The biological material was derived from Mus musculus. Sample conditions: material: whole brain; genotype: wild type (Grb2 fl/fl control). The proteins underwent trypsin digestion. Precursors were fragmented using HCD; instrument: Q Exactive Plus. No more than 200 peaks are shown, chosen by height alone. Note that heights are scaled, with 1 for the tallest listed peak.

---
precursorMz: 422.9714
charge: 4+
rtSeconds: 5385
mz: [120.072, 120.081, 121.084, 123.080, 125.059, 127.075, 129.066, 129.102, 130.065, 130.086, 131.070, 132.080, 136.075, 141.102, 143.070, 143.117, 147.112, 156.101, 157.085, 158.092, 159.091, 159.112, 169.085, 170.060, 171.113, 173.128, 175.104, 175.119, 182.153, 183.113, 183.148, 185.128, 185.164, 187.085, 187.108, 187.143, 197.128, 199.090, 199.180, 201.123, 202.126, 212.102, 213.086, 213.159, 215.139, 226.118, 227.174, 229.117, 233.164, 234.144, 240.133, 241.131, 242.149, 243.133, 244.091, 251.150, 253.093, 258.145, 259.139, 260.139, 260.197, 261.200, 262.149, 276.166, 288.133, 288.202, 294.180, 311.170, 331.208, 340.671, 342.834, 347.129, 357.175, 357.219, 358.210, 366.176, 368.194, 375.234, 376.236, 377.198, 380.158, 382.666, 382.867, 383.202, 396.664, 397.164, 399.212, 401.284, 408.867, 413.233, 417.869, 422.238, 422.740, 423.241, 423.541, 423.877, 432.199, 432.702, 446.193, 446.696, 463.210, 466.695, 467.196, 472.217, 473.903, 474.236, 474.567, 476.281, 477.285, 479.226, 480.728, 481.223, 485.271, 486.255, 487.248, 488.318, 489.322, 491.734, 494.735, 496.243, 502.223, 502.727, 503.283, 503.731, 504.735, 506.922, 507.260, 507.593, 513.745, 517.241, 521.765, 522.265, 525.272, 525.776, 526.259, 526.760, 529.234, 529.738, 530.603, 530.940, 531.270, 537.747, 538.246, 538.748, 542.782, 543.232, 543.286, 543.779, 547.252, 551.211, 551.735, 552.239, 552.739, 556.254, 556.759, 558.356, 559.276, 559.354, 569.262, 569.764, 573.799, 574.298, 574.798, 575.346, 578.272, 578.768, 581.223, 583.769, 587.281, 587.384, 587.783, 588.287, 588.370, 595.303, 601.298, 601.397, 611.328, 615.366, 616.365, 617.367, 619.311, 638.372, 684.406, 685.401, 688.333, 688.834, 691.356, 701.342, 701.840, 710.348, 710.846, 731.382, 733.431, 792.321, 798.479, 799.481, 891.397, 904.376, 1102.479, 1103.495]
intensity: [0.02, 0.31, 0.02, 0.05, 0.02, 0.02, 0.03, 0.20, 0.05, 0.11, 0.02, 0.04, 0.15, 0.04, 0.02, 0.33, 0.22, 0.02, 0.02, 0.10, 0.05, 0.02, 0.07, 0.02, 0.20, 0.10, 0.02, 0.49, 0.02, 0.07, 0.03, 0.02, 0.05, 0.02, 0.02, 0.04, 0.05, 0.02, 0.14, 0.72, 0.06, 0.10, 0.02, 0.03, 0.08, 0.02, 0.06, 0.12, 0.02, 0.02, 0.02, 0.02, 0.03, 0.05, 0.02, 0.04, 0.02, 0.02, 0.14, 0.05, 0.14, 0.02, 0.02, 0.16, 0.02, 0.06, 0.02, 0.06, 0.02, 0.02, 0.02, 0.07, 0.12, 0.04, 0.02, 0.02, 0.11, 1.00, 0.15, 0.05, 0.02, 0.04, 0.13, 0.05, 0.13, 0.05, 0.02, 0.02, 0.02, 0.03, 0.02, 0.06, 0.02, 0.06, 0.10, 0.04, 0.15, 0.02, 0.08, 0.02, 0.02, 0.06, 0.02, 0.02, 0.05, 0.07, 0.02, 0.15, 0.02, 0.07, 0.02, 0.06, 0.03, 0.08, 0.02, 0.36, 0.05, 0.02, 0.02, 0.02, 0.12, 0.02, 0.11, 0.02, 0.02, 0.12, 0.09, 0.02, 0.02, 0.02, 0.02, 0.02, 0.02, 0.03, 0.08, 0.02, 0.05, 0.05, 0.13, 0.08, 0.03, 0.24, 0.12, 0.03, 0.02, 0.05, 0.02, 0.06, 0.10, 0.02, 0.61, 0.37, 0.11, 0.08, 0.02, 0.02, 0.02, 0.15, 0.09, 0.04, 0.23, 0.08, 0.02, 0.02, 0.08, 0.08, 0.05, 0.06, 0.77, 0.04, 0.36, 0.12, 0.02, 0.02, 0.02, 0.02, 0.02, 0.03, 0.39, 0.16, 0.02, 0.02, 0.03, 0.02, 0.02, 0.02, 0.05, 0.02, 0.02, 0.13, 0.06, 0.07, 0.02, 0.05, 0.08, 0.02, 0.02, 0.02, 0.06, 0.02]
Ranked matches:
  VAVSADPNVPNVIVTR and a calcium ion in place of two protons (+37.947 Da), position not fixed by the fragments 90%
Interpreted peaks: y1 = 175.119, y2 = 276.166, y3 = 375.234, y4 = 488.318, y5 = 587.384, y7 = 798.479, y13²⁺ = 710.348, b2 = 171.113, b6 = 581.223, b8 = 792.321, b11 = 1102.479, y1-NH3 = 158.092, y2-NH3 = 259.139, y3-NH3 = 358.210, y6-NH3 = 684.406, y13-H2O²⁺ = 701.342, y13-NH3²⁺ = 701.840, a2 = 143.117, int(AVS-H2O) = 240.133, int(AVS) = 258.145, int(PNV) = 311.170, int(PNVPN) = 522.265, y3+i = 376.236, y4+i = 489.322, y13²⁺+i = 710.846, y7+i = 799.481